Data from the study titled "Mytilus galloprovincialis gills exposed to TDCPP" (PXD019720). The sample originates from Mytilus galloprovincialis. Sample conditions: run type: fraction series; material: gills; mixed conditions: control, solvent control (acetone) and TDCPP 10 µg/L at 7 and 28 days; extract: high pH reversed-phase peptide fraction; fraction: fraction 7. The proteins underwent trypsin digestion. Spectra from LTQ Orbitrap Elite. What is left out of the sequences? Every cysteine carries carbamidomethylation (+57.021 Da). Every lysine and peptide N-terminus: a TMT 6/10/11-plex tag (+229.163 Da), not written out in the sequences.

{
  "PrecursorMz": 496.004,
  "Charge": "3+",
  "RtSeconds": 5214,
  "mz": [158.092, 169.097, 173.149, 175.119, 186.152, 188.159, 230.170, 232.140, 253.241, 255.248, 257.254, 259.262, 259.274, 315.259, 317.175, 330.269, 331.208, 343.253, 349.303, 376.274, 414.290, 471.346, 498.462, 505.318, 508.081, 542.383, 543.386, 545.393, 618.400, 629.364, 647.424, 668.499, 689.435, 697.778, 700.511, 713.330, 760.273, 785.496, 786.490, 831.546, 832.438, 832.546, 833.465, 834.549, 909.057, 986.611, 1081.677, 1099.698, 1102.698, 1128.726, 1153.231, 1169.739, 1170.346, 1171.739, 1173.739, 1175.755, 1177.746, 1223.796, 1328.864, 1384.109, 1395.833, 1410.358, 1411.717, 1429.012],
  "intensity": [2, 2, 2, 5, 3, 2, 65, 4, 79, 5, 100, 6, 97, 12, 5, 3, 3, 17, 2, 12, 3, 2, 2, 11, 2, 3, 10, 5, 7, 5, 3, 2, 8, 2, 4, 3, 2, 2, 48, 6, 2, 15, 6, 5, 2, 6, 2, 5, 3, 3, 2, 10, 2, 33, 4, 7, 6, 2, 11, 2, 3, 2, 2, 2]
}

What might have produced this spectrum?
LKPAIEK
Match probability: 99%
Close rivals: -

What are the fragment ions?
230.170 (tag ion) | 786.490 (y5) | 343.253 (b1) | 315.259 (a1) | 376.274 (y1) | 505.318 (y2) | 689.435 (y4) | 618.400 (y3) | 700.511 (b2)

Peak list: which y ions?
y1, y2, y3, y4 and y5.

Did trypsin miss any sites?
Zero.

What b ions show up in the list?
b1 and b2.